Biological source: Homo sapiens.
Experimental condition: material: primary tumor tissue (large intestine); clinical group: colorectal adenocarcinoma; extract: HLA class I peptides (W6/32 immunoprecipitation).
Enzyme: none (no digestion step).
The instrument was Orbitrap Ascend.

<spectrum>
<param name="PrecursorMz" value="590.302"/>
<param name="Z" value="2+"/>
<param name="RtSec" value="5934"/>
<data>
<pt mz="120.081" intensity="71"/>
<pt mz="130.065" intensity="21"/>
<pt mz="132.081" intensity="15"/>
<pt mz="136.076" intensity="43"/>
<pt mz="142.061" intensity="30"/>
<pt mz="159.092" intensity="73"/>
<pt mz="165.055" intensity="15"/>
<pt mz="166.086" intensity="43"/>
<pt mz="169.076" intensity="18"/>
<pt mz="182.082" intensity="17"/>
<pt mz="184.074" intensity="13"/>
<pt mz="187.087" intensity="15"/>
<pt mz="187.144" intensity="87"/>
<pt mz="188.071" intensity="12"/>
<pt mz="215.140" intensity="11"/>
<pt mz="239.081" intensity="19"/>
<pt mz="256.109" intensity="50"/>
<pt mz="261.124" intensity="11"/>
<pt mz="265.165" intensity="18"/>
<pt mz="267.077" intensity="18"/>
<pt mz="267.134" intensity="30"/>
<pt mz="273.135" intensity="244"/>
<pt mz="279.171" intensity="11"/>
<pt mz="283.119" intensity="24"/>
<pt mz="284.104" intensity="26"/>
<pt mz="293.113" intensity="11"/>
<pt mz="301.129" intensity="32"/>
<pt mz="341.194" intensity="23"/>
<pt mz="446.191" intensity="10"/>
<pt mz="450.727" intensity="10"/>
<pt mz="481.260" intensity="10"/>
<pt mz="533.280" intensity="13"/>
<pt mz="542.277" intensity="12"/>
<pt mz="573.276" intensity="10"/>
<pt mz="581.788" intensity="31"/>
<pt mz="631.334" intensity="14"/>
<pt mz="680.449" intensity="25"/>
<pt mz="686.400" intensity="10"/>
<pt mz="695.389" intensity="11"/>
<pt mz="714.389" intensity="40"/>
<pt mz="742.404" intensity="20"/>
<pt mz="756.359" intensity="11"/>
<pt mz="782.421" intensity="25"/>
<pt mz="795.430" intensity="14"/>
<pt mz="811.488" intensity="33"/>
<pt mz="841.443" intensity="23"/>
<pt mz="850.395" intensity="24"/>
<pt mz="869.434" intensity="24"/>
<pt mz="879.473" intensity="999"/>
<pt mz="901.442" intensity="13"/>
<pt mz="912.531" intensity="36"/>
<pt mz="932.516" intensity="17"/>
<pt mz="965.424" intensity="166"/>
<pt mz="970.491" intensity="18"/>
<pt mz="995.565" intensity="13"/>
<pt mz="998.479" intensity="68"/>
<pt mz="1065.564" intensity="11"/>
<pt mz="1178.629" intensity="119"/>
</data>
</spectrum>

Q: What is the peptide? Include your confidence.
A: {"NWPSRPYLF": 0.99}

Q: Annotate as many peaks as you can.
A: {"120.081": "F immonium", "136.076": "Y immonium", "159.092": "W immonium", "166.086": "y1", "261.124": "int. PY", "273.135": "a2", "279.171": "y2", "283.119": "b2-H2O", "284.104": "b2-NH3", "301.129": "b2", "341.194": "int. PSR", "533.280": "y8^2", "581.788": "precursor-NH3^2", "695.389": "y5", "714.389": "int. PSRPYL", "782.421": "y6", "879.473": "y7"}

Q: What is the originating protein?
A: Unconventional myosin-Ib (MYO1B, O43795), residues 898 to 906.

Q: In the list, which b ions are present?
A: b2.

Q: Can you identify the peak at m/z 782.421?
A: The peak at m/z 782.421 is y6: the last 6 residues (SRPYLF), charge 1+.

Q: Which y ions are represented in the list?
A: y1, y2, y5, y6, y7 and y8.